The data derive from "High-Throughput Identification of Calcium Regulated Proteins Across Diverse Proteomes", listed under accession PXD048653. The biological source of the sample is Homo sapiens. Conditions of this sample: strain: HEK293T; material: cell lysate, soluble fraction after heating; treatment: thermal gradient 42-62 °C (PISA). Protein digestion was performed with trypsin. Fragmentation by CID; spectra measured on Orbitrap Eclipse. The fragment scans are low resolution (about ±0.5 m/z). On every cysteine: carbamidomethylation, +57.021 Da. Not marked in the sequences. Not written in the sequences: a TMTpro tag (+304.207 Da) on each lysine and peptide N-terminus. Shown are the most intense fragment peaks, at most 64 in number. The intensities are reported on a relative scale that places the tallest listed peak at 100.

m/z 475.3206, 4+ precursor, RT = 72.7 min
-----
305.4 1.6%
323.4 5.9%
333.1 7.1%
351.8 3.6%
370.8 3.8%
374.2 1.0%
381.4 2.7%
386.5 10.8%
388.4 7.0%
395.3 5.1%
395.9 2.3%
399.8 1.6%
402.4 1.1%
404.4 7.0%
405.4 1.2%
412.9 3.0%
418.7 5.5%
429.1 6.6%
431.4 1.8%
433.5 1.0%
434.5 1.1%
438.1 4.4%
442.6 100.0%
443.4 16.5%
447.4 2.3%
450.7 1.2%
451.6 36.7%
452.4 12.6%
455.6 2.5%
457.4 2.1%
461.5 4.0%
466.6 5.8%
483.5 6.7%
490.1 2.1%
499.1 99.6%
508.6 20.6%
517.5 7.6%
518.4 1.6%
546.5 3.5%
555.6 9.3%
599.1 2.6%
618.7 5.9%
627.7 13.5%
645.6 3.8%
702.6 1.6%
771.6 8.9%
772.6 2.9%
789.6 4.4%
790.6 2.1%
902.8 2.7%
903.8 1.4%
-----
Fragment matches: 451.6 is y1 +K, 442.6 is y2^2+ +K, 499.1 is y3^2+ +L, 555.6 is y4^2+ +I, 599.1 is y5^2+ +S, 517.5 is b2 +LV, 645.6 is b3 +Q, 702.6 is b4 +G, 789.6 is b5 +S, 902.8 is b6 +I, 508.6 is b7^2+ +L, 771.6 is b5-H2O, 386.5 is b5-H2O^2+, 627.7 is y6^2+ or b3-H2O, 518.4 is b2 isotope, 772.6 is b5-H2O isotope, 790.6 is b5 isotope, 903.8 is b6 isotope
Best candidate: LVQGSILKK
Probability correct: 0.99
Modified residues: only the fixed ones
Elemental formula: C69[13C]21H159N15[15N]6O21
Calculated mass: 1897.2546 Da
Explained intensity: 70%
Order not fixed by the main ion series: L1-V2